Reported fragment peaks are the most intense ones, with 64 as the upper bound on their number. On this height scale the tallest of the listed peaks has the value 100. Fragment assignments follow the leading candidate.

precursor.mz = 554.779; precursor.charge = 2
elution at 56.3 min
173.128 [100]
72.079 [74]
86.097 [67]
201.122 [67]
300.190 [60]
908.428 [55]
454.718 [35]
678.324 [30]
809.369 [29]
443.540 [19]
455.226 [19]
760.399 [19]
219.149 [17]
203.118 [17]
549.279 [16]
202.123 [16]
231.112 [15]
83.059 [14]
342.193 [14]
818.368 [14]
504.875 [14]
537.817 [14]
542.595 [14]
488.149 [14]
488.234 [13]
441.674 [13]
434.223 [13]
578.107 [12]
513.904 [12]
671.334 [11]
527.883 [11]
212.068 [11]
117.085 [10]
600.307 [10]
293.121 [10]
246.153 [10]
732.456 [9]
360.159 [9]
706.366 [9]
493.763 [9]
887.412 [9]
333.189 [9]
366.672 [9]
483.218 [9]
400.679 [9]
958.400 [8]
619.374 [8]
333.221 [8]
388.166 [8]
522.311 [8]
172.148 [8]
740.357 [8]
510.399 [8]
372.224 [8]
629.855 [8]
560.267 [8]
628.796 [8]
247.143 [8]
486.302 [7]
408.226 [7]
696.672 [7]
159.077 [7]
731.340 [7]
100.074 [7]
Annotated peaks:
173.128 a2
72.079 imm(V)
86.097 imm(L/I)
201.122 b2
300.190 b3
908.428 y8
454.718 y8^2
678.324 y6
809.369 y7
549.279 y5
202.123 b2 isotope
246.153 y2
360.159 VME internal
333.189 y3
560.267 b5
159.077 SA internal
Top hit: SIVMECLSAR
Probability: 99%
PTMs: none
Theoretical neutral mass: 1107.5417 Da
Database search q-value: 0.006
From protein: Uncharacterized protein (L484_001701, W9R7K2)
Location: 261-270

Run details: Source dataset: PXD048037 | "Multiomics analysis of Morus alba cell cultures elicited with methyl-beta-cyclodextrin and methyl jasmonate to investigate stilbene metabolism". Sample origin: Morus alba. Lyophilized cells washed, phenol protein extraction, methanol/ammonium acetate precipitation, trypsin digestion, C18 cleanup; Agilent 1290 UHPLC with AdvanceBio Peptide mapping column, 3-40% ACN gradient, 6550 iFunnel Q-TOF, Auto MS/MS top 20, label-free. Conditions of this sample: material: suspension culture cells; extract: total protein, phenol extraction, tryptic digest. Digestion protease: trypsin. Mass spectrometer: 6550 iFunnel Q-TOF LC/MS. Fragmentation method: CID.